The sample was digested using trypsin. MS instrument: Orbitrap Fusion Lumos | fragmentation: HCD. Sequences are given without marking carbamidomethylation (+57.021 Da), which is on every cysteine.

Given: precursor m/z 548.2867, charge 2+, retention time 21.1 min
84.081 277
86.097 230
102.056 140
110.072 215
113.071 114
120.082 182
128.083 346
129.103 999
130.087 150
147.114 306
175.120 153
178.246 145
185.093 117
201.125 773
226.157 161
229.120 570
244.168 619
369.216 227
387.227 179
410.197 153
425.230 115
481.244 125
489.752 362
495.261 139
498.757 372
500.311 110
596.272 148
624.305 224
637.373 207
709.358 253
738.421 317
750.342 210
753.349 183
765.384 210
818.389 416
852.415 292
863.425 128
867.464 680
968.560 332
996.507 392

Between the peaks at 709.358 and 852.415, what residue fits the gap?
Difference 143.057, in line with glutamate (E) with methylation (residue mass 143.058).

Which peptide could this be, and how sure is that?
  VEETHIE(me)PK 0.90

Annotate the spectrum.
147.114: y1
244.168: y2
387.227: y3
500.311: y4
637.373: y5
738.421: y6
867.464: y7
996.507: y8
498.757: y8^2
229.120: b2
596.272: b5
709.358: b6
852.415: b7
129.103: y1-H2O
130.087: y1-NH3
226.157: y2-H2O
369.216: y3-H2O
425.230: y7-H2O^2
489.752: y8-H2O^2
201.125: a2
481.244: ETHI internal
495.261: THIE(me) internal
84.081: immonium K-NH3
86.097: immonium L/I
102.056: immonium E
110.072: immonium H

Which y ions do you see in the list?
y1, y2, y3, y4, y5, y6, y7 and y8.

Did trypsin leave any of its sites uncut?
The peptide contains none.

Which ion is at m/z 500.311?
The annotation at m/z 500.311 is y4, which stands for the last 4 residues (IEPK), charge 1+.

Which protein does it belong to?
DNA mismatch repair protein (CTM46_09845, A0A2D3LMK5), residues 248 to 256; it is shared, with other genes numbering 12.